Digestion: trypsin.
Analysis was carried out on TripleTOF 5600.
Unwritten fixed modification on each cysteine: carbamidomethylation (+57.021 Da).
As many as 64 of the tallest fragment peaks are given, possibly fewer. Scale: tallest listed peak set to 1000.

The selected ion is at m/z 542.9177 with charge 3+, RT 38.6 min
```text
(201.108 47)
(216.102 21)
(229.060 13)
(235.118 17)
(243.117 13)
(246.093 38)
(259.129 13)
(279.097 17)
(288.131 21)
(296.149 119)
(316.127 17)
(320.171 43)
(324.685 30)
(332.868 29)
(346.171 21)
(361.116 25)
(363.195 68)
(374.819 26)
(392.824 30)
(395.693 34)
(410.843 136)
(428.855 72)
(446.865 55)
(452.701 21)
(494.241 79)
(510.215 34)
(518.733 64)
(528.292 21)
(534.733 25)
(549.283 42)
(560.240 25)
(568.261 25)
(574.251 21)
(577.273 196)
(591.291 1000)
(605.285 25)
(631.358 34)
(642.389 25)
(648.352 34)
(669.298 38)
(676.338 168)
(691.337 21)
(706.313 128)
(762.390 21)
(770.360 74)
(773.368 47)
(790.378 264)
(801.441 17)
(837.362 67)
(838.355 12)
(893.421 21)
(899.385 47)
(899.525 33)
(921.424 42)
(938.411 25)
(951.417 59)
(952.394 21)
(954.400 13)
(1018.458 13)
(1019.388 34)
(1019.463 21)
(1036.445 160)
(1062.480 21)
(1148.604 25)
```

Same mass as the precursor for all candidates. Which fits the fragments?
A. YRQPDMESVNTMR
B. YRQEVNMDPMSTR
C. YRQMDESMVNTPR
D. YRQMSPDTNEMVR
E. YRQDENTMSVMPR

B

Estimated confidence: 99%
Ion assignments:
y(5)	591.29
b(6)	790.38
b(4)	577.27
b(5)	676.34
b(8)	1036.45
y(6)	706.31
y(5)(2+)	296.15
y(4)	494.24
y(3)	363.20
y(7)	837.36
b(8)(2+)	518.73
y(8)	951.42
b(6)-NH3	773.37
b(2)	320.17
b(7)	921.42
int NM	246.09
b(8)-NH3(2+)	510.22
b(6)(2+)	395.69
b(4)-NH3	560.24
int NMD	361.12
b(3)-NH3(2+)	216.10
y(3)-NH3	346.17
b(7)-NH3(2+)	452.70
a(6)	762.39
b(8)-H2O	1018.46